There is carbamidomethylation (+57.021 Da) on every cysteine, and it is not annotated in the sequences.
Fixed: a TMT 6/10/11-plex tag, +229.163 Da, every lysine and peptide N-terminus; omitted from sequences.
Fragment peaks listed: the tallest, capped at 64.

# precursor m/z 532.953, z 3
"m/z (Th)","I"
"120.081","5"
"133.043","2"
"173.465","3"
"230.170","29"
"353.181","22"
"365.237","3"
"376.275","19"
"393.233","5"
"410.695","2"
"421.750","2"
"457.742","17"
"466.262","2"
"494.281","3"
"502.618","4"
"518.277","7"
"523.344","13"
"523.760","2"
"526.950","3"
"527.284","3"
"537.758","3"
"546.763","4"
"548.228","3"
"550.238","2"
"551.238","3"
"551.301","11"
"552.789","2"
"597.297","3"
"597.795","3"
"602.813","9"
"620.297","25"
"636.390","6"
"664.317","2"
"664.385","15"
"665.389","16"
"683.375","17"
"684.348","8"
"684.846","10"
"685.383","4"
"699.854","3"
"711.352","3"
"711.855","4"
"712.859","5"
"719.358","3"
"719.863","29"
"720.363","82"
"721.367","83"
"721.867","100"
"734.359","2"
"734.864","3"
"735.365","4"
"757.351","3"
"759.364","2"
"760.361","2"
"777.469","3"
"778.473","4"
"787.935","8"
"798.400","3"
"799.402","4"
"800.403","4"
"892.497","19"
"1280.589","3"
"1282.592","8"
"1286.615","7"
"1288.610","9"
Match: YTGIIDCFK, carrying a sodium ion in place of a proton (+21.982 Da) at an undetermined site (confidence 90%)
Measured neutral mass: 1595.837 Da
Ion assignments:
ion	m/z
Imm-F	120.08
Imm-C(cam)	133.04
whole tag	230.17
a(1)+	365.24
y(1)+	376.28
b(1)+	393.23
y(4)++	410.70
b(2)+	494.28
y(2)+	523.34
precursor-H2O+++	526.95
precursor-H2O+++ isotope	527.28
b(3)+	551.30
y(8)++	602.81
a(4)+	636.39
b(4)+	664.39
y(3)+	683.38
b(5)+	777.47

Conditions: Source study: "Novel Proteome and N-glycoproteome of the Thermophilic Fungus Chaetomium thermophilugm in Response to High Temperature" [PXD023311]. The origin of the sample is Thermochaetoides thermophila. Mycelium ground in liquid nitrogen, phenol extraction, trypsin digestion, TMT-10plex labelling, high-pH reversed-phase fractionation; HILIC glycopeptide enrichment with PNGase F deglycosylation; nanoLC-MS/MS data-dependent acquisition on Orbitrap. Sample details: strain: CGMCC 3.17990; material: mycelium; medium: CCM medium; time: 3 days growth; temperature: 30, 50 and 55 °C mixed in one TMT set; fraction: 15. The protein sample was treated with trypsin for digestion. How were the spectra acquired? On Q Exactive Plus, using HCD.